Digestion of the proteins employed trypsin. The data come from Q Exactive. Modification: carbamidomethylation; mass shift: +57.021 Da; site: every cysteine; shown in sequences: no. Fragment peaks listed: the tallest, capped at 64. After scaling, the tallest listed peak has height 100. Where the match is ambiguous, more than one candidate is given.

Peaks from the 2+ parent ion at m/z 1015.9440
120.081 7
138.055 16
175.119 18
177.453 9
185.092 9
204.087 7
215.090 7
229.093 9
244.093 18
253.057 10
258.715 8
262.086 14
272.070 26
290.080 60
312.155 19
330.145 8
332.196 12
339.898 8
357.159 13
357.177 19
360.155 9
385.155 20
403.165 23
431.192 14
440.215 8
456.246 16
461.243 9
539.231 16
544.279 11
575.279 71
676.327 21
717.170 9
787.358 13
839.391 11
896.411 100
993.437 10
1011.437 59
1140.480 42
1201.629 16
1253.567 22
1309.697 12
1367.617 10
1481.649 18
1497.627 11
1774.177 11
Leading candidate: ECIFNNLEN[Deamidated]GYTPSSER (99%)
Molecular formula: C85H127N23O33S | Explained intensity: 66% | Neutral mass: 2029.873 Da
Assigned peaks: y1 (175.119), y5 (575.279), y6 (676.327), y7 (839.391), y8 (896.411), y9 (1011.437), y10 (1140.480), y11 (1253.567), y12 (1367.617), y13 (1481.649), b2 (290.080), b3 (403.165), y9-H2O (993.437), b2-H2O (272.070), b3-H2O (385.155), a2 (262.086), internal-PS (185.092), internal-NN (229.093), internal-NLE (357.177), imm F (120.081)